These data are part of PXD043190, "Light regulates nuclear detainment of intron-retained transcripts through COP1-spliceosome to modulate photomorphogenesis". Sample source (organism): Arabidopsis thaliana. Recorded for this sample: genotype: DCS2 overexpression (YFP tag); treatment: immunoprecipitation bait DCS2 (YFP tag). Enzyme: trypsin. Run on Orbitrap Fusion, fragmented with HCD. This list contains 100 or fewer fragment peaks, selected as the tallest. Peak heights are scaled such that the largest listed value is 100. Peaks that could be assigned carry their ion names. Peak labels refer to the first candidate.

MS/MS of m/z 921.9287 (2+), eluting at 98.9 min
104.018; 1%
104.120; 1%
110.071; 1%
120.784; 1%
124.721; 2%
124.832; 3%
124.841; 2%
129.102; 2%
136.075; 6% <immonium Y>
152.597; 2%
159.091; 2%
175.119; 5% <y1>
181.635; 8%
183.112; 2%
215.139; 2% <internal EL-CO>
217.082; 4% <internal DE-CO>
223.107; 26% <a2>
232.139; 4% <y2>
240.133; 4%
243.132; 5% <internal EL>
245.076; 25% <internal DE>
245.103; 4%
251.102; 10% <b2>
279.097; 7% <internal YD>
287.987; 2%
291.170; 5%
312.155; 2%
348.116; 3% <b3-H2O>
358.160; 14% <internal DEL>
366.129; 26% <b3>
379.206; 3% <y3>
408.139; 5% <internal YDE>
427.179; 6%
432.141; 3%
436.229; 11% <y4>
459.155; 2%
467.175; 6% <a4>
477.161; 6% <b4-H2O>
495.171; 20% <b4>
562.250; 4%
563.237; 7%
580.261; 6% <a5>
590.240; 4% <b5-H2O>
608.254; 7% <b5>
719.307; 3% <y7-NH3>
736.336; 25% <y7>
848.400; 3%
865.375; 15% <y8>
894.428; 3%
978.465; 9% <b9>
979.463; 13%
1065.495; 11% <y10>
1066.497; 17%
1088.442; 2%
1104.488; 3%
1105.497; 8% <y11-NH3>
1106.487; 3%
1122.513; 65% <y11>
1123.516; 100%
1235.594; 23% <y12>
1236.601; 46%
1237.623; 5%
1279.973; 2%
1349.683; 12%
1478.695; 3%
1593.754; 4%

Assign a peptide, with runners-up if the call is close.
SYDELIGSLEGNEGFGR (99%)